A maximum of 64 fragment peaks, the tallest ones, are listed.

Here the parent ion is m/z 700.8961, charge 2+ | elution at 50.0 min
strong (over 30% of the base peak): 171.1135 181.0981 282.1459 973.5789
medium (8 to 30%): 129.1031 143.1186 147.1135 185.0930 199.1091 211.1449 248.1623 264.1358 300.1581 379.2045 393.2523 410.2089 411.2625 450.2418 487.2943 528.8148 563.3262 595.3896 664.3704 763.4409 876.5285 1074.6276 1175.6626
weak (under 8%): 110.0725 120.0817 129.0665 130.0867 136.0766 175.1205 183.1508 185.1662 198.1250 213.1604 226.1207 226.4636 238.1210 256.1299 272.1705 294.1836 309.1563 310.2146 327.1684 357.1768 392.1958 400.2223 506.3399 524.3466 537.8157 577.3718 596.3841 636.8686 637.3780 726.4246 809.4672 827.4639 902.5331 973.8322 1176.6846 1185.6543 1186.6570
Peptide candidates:
1. GAPTTPLVTIAMTK, probability 0.99
Precursor mass error: +2.3 ppm | Intensity explained: 75% | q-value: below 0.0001 | Stretches of unproven order: G1-A2
Ion assignments: y1+ = 147.1135 | y2+ = 248.1623 | y3+ = 379.2045 | y4+ = 450.2418 | y5+ = 563.3262 | y6+ = 664.3704 | y7+ = 763.4409 | y8+ = 876.5285 | y9+ = 973.5789 | y9++ = 487.2943 | y10+ = 1074.6276 | y10++ = 537.8157 | y11+ = 1175.6626 | y12++ = 636.8686 | b2+ = 129.0665 | b3+ = 226.1207 | b4+ = 327.1684 | y1-H2O+ = 129.1031 | y1-NH3+ = 130.0867 | y10-H2O++ = 528.8148 | b4-H2O+ = 309.1563 | b5-H2O+ = 410.2089 | a3+ = 198.1250 | internal PT-CO = 171.1135 | internal PT-H2O = 181.0981 | internal PL-CO = 183.1508 | internal LV-CO = 185.1662 | internal PT = 199.1091 | internal PL = 211.1449 | internal LV = 213.1604 | internal PTT-H2O = 282.1459 | internal PTT = 300.1581 | internal PLV = 310.2146 | internal TPLV = 411.2625 | internal PLVTI = 524.3466

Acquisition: Protease used: trypsin. Spectra were acquired by HCD fragmentation.